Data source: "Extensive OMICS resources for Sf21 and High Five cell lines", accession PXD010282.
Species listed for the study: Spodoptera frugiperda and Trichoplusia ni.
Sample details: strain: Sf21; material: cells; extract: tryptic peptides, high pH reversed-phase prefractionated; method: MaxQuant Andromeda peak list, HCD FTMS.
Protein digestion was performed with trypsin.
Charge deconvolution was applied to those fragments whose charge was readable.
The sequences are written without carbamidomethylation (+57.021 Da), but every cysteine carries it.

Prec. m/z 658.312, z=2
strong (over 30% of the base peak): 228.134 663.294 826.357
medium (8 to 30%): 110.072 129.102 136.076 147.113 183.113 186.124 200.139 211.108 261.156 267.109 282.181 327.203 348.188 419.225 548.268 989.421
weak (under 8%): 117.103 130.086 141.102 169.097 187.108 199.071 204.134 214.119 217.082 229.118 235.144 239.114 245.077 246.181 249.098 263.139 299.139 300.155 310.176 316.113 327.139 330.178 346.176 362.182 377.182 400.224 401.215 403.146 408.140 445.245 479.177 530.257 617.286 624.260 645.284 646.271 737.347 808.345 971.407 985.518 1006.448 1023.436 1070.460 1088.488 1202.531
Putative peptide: HELEDLM(+15.99)ADVK [90%]
Modifications: oxidation on M7
Bonds covered: 5 of 10
Precursor neutral mass: 1314.609 Da
Peaks accounted for: 110.072 [immonium H] | 129.102 [y1-18] | 130.086 [y1-17] | 147.113 [y1] | 239.114 [a2] | 246.181 [y2] | 249.098 [b2-18] | 267.109 [b2] | 362.182 [b3-18] | 624.260 [b5] | 737.347 [b6] | 985.518 [y9-64] | 1006.448 [b9-64]